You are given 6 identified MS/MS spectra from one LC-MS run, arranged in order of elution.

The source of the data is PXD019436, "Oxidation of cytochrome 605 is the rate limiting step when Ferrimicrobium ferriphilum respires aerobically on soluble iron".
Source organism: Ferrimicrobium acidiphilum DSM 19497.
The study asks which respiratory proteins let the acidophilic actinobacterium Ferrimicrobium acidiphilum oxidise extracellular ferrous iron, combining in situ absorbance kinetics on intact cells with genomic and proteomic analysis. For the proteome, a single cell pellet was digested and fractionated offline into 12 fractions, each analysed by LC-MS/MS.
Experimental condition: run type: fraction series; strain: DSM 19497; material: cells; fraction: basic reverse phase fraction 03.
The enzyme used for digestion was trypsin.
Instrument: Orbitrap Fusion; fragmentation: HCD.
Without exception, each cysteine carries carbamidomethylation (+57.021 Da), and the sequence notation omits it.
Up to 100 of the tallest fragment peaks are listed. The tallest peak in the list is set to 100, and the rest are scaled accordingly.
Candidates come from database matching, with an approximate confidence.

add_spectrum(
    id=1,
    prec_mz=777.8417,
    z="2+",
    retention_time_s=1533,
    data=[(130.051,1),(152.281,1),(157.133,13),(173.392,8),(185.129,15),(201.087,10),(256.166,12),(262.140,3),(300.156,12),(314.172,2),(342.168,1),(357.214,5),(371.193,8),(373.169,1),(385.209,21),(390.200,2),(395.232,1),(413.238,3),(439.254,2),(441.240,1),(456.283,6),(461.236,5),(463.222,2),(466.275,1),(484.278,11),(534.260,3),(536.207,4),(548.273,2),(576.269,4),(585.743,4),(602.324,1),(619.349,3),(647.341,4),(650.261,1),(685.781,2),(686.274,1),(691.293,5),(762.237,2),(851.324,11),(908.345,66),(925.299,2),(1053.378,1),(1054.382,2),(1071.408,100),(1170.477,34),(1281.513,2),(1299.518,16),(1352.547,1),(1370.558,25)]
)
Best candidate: AIAEVYGCDDAQDK 0.99
Calculated mass: 1553.6668 Da
Neutral mass: 1553.669 Da
Marked peaks: y(9) at 1071.41; y(8) at 908.35; y(10) at 1170.48; y(12) at 1370.56; b(4) at 385.21; y(11) at 1299.52; b(2) at 185.13; a(2) at 157.13; int AEV at 300.16; b(3) at 256.17; b(5) at 484.28; y(7) at 851.32; int AE at 201.09; a(5) at 456.28; y(4) at 461.24; y(6) at 691.29; a(4) at 357.21; y(5) at 576.27; y(9)^2 at 536.21; y(10)^2 at 585.74; b(6) at 647.34; y(2) at 262.14; a(6) at 619.35; int IAEV at 413.24; y(9)-NH3 at 1054.38; y(11)-H2O at 1281.51; int AEVY at 463.22; y(3) at 390.20; int IAE at 314.17; y(12)^2 at 685.78; y(11)^2 at 650.26; y(12)-H2O at 1352.55; y(3)-NH3 at 373.17

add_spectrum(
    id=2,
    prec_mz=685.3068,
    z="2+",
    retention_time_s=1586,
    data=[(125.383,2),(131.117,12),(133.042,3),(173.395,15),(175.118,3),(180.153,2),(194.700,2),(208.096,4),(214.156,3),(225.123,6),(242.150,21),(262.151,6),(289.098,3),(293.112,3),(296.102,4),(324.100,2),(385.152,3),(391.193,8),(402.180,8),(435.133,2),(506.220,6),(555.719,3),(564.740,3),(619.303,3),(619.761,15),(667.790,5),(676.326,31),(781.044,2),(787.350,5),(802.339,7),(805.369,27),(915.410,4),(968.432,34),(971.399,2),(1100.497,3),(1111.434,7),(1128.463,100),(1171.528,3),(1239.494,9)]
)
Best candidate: LQCYEGLDESR 0.99
Calculated mass: 1368.5980 Da
Neutral mass: 1368.599 Da
Marked peaks: y(9) at 1128.46; y(8) at 968.43; y(6) at 676.33; y(7) at 805.37; b(2) at 242.15; y(10)-H2O^2 at 619.76; y(10)-NH3 at 1239.49; b(3) at 402.18; y(3) at 391.19; y(9)-NH3 at 1111.43; y(2) at 262.15; b(2)-NH3 at 225.12; y(4) at 506.22; y(9)^2 at 564.74; b(3)-NH3 at 385.15; a(2) at 214.16; y(5) at 619.30; C(cam) immonium at 133.04; y(1) at 175.12; int QC at 289.10; int YE at 293.11; int CY at 324.10

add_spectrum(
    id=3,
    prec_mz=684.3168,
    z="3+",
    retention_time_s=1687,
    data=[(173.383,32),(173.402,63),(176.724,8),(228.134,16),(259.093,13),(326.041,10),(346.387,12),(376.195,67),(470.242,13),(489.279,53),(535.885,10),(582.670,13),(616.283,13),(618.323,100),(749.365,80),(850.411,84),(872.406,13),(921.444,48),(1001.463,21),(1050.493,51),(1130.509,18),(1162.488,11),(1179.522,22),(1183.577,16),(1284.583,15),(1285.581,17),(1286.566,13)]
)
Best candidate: INSATEQQEEATMEISNR 0.99
Calculated mass: 2049.9273 Da
Neutral mass: 2049.929 Da
Marked peaks: y(5) at 618.32; y(7) at 850.41; y(6) at 749.37; y(3) at 376.20; y(4) at 489.28; y(9) at 1050.49; y(8) at 921.44; y(10) at 1179.52; b(9) at 1001.46; b(10) at 1130.51; b(12)-H2O 13C at 1285.58; b(2) at 228.13; b(12)-H2O at 1284.58; b(8) at 872.41; b(6) at 616.28; int EE at 259.09; y(10)-NH3 at 1162.49

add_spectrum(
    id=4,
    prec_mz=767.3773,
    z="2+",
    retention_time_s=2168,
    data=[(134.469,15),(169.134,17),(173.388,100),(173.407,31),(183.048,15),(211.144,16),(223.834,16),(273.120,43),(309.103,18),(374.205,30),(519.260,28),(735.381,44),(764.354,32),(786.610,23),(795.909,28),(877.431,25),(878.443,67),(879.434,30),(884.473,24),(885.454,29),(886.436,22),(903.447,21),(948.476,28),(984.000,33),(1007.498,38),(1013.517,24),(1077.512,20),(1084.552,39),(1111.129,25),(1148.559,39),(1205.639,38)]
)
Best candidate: SGGAIAEALHTFGM[+15.9949]R 0.90
Calculated mass: 1532.7406 Da
Neutral mass: 1532.740 Da
Marked peaks: precursor-CH4SO^2 at 735.38; b(4) at 273.12; y(10) at 1148.56; y(10)-CH4SO at 1084.55; y(6) at 764.35; y(8) at 948.48; y(7) at 877.43; y(8)-CH4SO at 884.47; y(9)-CH4SO at 1013.52; y(9) at 1077.51

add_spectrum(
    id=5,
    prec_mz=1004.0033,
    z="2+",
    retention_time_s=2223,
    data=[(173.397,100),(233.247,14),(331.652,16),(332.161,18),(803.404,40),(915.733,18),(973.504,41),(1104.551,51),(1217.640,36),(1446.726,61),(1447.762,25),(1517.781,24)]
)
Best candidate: AIM[+15.9949]ASAGTAIMGIGIASGENR 0.90
Calculated mass: 2005.9925 Da
Neutral mass: 2005.992 Da
Marked peaks: y(15) at 1446.73; y(11) at 1104.55; y(10) at 973.50; y(8) at 803.40; y(12) at 1217.64; y(16) at 1517.78; b(3) at 332.16

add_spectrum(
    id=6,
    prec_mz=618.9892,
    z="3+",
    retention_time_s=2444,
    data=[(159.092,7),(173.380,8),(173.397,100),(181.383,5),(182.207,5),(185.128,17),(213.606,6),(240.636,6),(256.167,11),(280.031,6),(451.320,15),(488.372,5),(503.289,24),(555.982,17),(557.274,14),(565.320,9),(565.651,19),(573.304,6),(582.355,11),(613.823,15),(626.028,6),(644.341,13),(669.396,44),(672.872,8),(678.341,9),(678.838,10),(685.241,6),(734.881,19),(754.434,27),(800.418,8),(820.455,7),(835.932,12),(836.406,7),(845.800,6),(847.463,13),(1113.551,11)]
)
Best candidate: IAAMLELGAGFHPDLSGR 0.90
Calculated mass: 1853.9458 Da
Neutral mass: 1853.946 Da
Marked peaks: y(14)^2 at 734.88; b(2) at 185.13; y(12)^2 at 613.82; y(11)^2 at 557.27; y(6) at 644.34; y(16)^2 at 835.93; b(3) at 256.17; y(11) at 1113.55; y(13)^2 13C at 678.84; y(13)^2 at 678.34